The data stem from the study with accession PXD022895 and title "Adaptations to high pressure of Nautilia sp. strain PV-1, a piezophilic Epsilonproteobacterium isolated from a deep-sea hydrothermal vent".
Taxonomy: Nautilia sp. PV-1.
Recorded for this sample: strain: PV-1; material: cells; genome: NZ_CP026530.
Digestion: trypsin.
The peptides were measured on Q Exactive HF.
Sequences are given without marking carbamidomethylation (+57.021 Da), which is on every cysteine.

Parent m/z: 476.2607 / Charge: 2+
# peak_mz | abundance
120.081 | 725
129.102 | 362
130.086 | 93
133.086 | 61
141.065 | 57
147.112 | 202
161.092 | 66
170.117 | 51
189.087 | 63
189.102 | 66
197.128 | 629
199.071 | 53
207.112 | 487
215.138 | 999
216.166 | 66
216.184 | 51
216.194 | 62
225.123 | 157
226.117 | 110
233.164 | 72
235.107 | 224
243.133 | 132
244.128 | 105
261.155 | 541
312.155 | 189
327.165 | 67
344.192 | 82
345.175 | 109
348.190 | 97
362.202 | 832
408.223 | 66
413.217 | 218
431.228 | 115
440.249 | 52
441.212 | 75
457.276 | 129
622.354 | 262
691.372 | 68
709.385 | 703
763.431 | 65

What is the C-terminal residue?
K = lysine.

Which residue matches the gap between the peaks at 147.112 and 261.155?
Difference 114.043, in line with asparagine (N) (residue mass 114.043).

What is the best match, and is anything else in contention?
- ELSFLTNK - 0.99

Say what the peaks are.
147.112: y_1; 261.155: y_2; 362.202: y_3; 622.354: y_5; 709.385: y_6; 243.133: b_2; 129.102: y_1-18; 130.086: y_1-17; 244.128: y_2-17; 344.192: y_3-18; 345.175: y_3-17; 457.276: y_4-18; 225.123: b_2-18; 312.155: b_3-18; 215.138: a_2; 207.112: int SF-28; 235.107: int SF; 348.190: int LSF; 120.081: imm. F